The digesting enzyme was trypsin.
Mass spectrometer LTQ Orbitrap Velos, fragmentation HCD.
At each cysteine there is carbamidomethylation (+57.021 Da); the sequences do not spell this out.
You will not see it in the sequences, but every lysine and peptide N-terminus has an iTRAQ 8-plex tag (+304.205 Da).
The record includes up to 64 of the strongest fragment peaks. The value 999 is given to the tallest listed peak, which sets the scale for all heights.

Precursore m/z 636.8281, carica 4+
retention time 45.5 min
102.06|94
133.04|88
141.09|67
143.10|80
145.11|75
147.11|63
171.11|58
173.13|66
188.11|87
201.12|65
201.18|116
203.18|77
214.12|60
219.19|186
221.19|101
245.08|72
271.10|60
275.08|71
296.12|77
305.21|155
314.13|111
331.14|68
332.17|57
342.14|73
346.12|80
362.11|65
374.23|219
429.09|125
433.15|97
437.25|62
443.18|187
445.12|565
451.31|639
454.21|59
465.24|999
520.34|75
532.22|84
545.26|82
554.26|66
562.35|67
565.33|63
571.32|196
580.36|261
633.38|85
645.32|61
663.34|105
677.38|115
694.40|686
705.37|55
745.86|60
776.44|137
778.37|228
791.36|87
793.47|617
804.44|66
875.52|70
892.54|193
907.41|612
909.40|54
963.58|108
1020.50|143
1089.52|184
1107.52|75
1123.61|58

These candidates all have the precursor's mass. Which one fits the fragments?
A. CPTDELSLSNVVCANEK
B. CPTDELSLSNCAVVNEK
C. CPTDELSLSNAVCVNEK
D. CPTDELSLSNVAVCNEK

B, which is CPTDELSLSNCAVVNEK. The b and y ions that match come to 10 for A, 13 for B, 11 for C and 10 for D.

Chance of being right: 0.99
Ion assignments: 451.31 (y1); 580.36 (y2); 694.40 (y3); 793.47 (y4); 892.54 (y5); 963.58 (y6); 1123.61 (y7); 465.24 (b1); 663.34 (b3); 778.37 (b4); 907.41 (b5); 1020.50 (b6); 1107.52 (b7); 562.35 (y2-H2O); 677.38 (y3-NH3); 776.44 (y4-NH3); 875.52 (y5-NH3); 1089.52 (b7-H2O); 437.25 (a1); 171.11 (AV internal); 173.13 (LS-CO internal); 201.12 (LS internal); 214.12 (VN internal); 245.08 (DE internal); 275.08 (NC internal); 296.12 (PTD-H2O internal); 314.13 (PTD internal); 331.14 (CAV internal); 346.12 (TDE internal); 362.11 (SNC internal); 433.15 (SNCA internal); 443.18 (PTDE internal); 102.06 (imm(E)); 133.04 (imm(C(cam))); 305.21 (cleaved tag)